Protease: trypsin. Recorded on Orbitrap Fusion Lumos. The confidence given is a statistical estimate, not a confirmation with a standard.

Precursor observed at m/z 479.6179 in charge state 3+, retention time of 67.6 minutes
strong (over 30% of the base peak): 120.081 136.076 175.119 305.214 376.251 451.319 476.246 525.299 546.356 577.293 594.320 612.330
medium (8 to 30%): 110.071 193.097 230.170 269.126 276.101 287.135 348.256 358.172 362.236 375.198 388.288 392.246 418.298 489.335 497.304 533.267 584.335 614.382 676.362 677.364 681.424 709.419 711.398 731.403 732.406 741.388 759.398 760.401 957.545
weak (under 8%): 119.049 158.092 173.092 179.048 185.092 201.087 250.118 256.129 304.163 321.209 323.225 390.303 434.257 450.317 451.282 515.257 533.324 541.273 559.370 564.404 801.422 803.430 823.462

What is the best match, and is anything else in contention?
  (tmtpro)-ALGYNYK(tmtpro) (99%)

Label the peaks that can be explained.
451.319 = y1, 614.382 = y2, 376.251 = b1, 489.335 = b2, 546.356 = b3, 709.419 = b4, 823.462 = b5, 711.398 = y3-NH3, 348.256 = a1, 681.424 = a4, 136.076 = immonium Y, 305.214 = tag ion

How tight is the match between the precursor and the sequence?
The mass error is -0.1 ppm, as the calculated m/z is 479.6180.

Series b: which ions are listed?
b1, b2, b3, b4 and b5.

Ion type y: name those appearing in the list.
y1 and y2.